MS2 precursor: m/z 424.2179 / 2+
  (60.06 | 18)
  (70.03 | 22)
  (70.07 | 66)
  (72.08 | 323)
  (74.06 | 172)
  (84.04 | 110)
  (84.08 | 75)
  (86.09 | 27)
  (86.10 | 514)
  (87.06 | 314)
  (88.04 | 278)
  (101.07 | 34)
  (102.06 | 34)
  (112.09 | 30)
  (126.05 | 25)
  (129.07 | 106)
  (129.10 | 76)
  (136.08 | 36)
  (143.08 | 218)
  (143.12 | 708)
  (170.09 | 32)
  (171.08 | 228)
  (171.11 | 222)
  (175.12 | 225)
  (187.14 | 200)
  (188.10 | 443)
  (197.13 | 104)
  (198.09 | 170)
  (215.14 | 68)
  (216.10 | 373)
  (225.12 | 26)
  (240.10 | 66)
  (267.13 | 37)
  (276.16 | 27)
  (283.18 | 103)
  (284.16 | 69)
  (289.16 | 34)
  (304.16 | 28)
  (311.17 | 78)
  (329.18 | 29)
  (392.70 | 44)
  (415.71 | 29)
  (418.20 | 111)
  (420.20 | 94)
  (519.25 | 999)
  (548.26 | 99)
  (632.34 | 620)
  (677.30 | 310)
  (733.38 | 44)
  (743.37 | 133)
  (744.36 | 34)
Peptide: NTITNER [very strong, 99%]
Precursor mass error: +2.0 ppm
Intensity explained: 57%
Cleavages seen: 6 of 6
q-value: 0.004
Order not shown by the fragments: none
Fragment annotation:
ion	m/z
y1	175.12
y2	304.16
y3	418.20
y4	519.25
y5	632.34
y6	733.38
b2	216.10
b3	329.18
b2-18	198.09
b3-18	311.17
a1	87.06
a2	188.10
precursor-17^2+	415.71
int(TI-28)	187.14
int(TI-18)	197.13
int(TI)	215.14
imm. T	74.06
imm. E-18	84.04
imm. L/I	86.10
imm. E	102.06
imm. R-17	112.09

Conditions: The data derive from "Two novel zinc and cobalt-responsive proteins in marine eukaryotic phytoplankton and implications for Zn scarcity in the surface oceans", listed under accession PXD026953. Sample conditions: organism: Thalassiosira pseudonana; strain: CCMP1335; material: whole cells; treatment: zinc added (no cobalt); time: log phase; medium: EDTA-buffered trace metal seawater medium. The digestion used trypsin. MS/MS acquired on Q Exactive.